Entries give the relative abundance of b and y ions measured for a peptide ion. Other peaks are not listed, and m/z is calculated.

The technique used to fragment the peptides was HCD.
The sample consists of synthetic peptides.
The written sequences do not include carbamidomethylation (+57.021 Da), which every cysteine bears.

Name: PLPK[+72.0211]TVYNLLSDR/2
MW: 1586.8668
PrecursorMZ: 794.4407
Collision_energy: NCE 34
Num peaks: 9
175.12 100 y1
211.14 7 b2
290.15 3 y2
377.18 12 y3
490.26 15 y4
490.26 15 y8^2+
603.35 8 y5
717.39 10 y6
880.45 10 y7

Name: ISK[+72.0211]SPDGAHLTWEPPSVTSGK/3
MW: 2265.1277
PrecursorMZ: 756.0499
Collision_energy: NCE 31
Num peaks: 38
147.11 24 y1
201.12 22 b2
204.13 20 y2
291.17 20 y3
338.19 5 y7^2+
350.68 2 b6^2+
386.71 20 y8^2+
392.21 13 y4
401.24 6 b3
483.24 4 b9^2+
488.27 2 b4
491.28 6 y5
578.31 4 y6
585.32 1 b5
651.34 1 y12^2+
675.37 19 y7
683.34 13 b12^2+
719.87 2 y13^2+
747.86 15 b13^2+
772.42 100 y8
783.90 8 y15^2+
796.39 1 b14^2+
828.41 3 b8
841.41 3 y16^2+
889.94 45 y17^2+
901.46 15 y9
933.46 41 y18^2+
965.47 8 b9
1033.51 14 y19^2+
1077.03 17 y20^2+
1078.55 2 b10
1087.54 17 y10
1179.60 1 b11
1188.59 23 y11
1301.67 6 y12
1365.68 4 b12
1438.73 1 y13
1494.72 4 b13

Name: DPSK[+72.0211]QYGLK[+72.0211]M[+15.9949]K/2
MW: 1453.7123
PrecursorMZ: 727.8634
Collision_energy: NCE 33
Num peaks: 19
147.11 31 y1
213.09 44 b2
294.15 57 y2
300.12 33 b3
494.26 49 y3
500.24 31 b4
578.31 4 y8^2+
607.35 14 y4
628.29 33 b5
664.37 79 y5
670.35 18 y10^2+
791.36 17 b6
827.43 100 y6
848.38 10 b7
955.49 49 y7
961.46 12 b8
1155.61 29 y8
1161.58 7 b9
1242.64 33 y9

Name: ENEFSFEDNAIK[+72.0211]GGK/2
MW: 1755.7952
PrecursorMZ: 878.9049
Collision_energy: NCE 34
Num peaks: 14
147.11 17 y1
204.13 18 y2
244.09 29 b2
261.16 64 y3
373.14 32 b3
461.27 100 y4
574.36 29 y5
645.39 12 y6
759.44 22 y7
874.46 32 y8
1003.51 39 y9
1150.57 35 y10
1237.61 65 y11
1384.67 26 y12

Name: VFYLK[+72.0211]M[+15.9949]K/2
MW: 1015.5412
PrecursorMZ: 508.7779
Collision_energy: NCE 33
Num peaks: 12
147.11 17 y1
247.14 48 b2
294.15 42 y2
304.18 2 y4^2+
385.71 8 y5^2+
410.21 5 b3
459.24 4 y6^2+
494.26 56 y3
607.35 57 y4
723.41 2 b5
770.41 100 y5
917.48 31 y6

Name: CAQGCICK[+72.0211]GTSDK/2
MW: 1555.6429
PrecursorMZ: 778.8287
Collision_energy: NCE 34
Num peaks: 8
147.11 41 y1
262.14 16 y2
349.17 37 y3
417.16 54 b4
450.22 27 y4
507.24 100 y5
604.75 11 b10^2+
707.36 66 y6

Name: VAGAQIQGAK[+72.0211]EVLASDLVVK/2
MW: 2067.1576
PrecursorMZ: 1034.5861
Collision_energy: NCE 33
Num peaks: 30
147.11 24 y1
171.11 19 b2
228.13 46 b3
246.18 30 y2
299.17 41 b4
345.25 18 y3
427.23 63 b5
458.33 27 y4
540.31 30 b6
563.30 6 b11^2+
573.36 16 y5
612.83 3 b12^2+
660.39 36 y6
668.37 16 b7
669.37 7 b13^2+
725.39 5 b8
731.43 48 y7
796.43 10 b9
844.51 48 y8
943.58 31 y9
996.55 5 b10
1072.62 39 y10
1125.59 10 b11
1224.66 7 b12
1272.74 42 y11
1343.78 22 y12
1400.80 100 y13
1528.86 50 y14
1641.94 31 y15
1770.00 4 y16

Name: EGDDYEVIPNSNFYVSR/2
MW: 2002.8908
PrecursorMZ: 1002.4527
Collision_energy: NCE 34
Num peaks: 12
175.12 16 y1
262.15 5 y2
417.13 10 b4
524.28 4 y4
580.19 5 b5
709.23 9 b6
808.30 6 b7
872.43 3 y7
1083.52 100 y9
1196.61 22 y10
1295.67 10 y11
1424.72 5 y12

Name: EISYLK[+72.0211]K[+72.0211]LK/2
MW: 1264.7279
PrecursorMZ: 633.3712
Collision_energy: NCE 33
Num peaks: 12
147.11 23 y1
243.13 18 b2
260.20 14 y2
330.17 4 b3
387.26 8 y5^2+
460.31 41 y3
468.79 6 y6^2+
512.31 1 y7^2+
660.43 77 y4
773.51 68 y5
936.58 30 y6
1023.61 100 y7